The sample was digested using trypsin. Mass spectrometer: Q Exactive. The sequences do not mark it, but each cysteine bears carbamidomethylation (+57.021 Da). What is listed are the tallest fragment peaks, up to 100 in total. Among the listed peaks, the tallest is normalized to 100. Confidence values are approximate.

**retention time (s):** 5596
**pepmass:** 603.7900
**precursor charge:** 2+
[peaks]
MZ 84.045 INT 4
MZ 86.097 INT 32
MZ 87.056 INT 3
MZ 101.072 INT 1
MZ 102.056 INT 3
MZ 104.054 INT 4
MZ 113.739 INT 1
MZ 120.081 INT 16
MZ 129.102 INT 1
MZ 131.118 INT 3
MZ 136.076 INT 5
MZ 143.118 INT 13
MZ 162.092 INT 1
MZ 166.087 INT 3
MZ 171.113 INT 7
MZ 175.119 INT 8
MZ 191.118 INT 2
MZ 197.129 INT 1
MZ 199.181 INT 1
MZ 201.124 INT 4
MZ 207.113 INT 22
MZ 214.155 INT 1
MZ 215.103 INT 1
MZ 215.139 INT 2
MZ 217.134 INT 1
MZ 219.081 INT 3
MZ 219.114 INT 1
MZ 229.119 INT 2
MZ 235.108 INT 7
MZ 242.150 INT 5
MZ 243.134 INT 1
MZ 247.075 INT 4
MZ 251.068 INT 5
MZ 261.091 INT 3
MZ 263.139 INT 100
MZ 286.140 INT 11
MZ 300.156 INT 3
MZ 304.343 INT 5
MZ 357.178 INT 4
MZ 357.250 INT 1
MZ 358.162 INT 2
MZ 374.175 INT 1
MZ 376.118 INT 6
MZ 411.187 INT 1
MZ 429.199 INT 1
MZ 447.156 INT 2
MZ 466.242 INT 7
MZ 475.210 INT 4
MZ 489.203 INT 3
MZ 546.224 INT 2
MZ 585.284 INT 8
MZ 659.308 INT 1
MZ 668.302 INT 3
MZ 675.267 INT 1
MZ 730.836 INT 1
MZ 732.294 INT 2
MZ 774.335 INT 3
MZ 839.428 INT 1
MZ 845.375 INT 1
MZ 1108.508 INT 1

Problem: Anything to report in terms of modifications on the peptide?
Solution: No reportable modification.

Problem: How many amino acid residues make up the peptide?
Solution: Its length is 11 residues.

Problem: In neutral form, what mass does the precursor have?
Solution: Using (m/z − 1.00728) × 2, the mass is 1205.565 Da.

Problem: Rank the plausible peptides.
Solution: AVDMELDAVPF (99%)

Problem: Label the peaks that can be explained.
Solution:
  166.09 y1
  263.14 y2
  171.11 b2
  286.14 b3
  546.22 b5
  659.31 b6
  774.34 b7
  845.38 b8
  143.12 a2
  197.13 internal VP
  201.12 internal LD-CO
  215.10 internal VD
  215.14 internal EL-CO
  219.08 internal DM-CO
  229.12 internal LD
  243.13 internal EL
  247.08 internal DM
  261.09 internal ME
  300.16 internal LDA
  358.16 internal ELD
  374.18 internal MEL
  376.12 internal DME
  429.20 internal ELDA
  489.20 internal DMEL
  84.05 immonium E-H2O
  86.10 immonium L/I
  102.06 immonium E
  104.05 immonium M
  120.08 immonium F

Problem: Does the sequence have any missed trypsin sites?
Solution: No site was missed.

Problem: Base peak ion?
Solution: Identity of m/z 263.139: y2 - the last 2 residues (PF), charge 1+.

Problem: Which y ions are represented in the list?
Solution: y1 and y2.